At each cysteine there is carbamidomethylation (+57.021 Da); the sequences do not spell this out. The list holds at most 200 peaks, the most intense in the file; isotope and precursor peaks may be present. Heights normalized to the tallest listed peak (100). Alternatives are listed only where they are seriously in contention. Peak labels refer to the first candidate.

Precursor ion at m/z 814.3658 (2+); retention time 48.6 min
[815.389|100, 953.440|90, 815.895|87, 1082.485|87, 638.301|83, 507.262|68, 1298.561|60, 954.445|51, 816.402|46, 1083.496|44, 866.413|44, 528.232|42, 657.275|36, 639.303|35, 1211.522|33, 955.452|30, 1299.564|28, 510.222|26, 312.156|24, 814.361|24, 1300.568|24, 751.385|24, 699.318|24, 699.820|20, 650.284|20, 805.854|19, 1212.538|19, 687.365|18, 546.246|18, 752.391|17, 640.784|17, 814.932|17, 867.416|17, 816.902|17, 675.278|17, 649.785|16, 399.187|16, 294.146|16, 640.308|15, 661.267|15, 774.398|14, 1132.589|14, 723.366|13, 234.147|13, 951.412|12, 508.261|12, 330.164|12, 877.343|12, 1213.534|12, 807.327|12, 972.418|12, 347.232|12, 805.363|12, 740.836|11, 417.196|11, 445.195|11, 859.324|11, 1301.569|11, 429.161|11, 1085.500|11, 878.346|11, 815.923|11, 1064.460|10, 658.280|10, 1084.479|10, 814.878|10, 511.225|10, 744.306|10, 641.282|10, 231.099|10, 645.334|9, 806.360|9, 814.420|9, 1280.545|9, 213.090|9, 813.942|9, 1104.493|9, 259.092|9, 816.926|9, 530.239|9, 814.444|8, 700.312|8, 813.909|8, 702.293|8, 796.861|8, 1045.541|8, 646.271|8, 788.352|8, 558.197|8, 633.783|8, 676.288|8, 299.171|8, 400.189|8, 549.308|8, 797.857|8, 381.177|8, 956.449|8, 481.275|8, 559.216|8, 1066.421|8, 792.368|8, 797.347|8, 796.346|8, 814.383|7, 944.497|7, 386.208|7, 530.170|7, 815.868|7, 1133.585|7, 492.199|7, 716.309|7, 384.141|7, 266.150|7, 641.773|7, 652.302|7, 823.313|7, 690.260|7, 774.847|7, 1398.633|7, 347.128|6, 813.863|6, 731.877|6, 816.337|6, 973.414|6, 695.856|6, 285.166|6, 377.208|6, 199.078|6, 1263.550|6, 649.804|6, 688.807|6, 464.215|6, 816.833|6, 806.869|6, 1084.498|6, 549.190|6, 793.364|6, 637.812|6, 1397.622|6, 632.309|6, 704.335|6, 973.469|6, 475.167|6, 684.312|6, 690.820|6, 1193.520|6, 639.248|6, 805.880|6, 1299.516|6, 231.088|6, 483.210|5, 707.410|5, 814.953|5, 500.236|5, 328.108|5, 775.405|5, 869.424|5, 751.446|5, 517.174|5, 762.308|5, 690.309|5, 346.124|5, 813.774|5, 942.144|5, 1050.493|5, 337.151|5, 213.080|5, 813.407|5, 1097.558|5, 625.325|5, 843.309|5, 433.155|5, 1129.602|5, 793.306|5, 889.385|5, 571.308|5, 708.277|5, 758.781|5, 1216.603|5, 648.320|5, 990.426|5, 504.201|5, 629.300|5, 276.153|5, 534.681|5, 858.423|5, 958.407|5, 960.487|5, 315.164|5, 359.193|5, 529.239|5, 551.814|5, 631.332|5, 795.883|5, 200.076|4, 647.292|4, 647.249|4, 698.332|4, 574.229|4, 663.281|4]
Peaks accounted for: {"213.090": "b2-18", "231.099": "b2", "234.147": "y2", "259.092": "internal EE", "312.156": "b3-18", "330.164": "b3", "346.124": "internal SEE", "347.232": "y3", "399.187": "b4-18", "400.189": "b4-18 iso1", "417.196": "b4", "433.155": "internal SEES", "445.195": "internal VSEE", "492.199": "internal MCLS", "507.262": "y4", "508.261": "y4 iso1", "528.232": "b5-18", "529.239": "b5-18 iso1", "546.246": "b5", "638.301": "y5", "639.303": "y5 iso1", "640.308": "y5 iso2", "640.784": "y11-18^2+", "641.282": "y11-18^2+ iso1", "647.292": "a6", "649.785": "y11^2+", "650.284": "y11^2+ iso1", "657.275": "b6-18", "658.280": "b6-18 iso1", "675.278": "b6", "690.309": "y12-18^2+", "699.318": "y12^2+", "699.820": "y12^2+ iso1", "740.836": "y13-18^2+", "744.306": "b7-18", "751.385": "y6", "752.391": "y6 iso1", "762.308": "b7", "805.363": "prec-18^2+", "805.854": "prec-17^2+", "806.360": "prec-17^2+ iso1", "814.361": "prec^2+", "859.324": "b8-18", "866.413": "y7", "867.416": "y7 iso1", "877.343": "b8", "878.346": "b8 iso1", "953.440": "y8", "954.445": "y8 iso1", "955.452": "y8 iso2", "956.449": "y8 iso3", "972.418": "b9-18", "973.414": "b9-18 iso1", "990.426": "b9", "1064.460": "y9-18", "1082.485": "y9", "1083.496": "y9 iso1", "1084.498": "y9 iso2", "1193.520": "y10-18", "1211.522": "y10", "1280.545": "y11-18", "1298.561": "y11", "1299.564": "y11 iso1", "1300.568": "y11 iso2", "1301.569": "y11 iso3", "1397.622": "y12", "1398.633": "y12 iso1"}
Leading candidate: ETVSEESDIMCLSK (high)
Molecular formula: C65H110N16O28S2
Calculated mass: 1626.7117 Da
Precursor mass error: +3.3 ppm
Share of listed intensity explained: 54%
Bond coverage: 11 of 13
Order not fixed by the main ion series: E1-T2, S13-K14

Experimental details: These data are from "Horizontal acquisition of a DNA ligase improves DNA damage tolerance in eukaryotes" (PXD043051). Sample species: Adineta vaga. The sample: material: whole animal soluble protein extract. The digesting enzyme was trypsin. Instrument used: timsTOF Pro.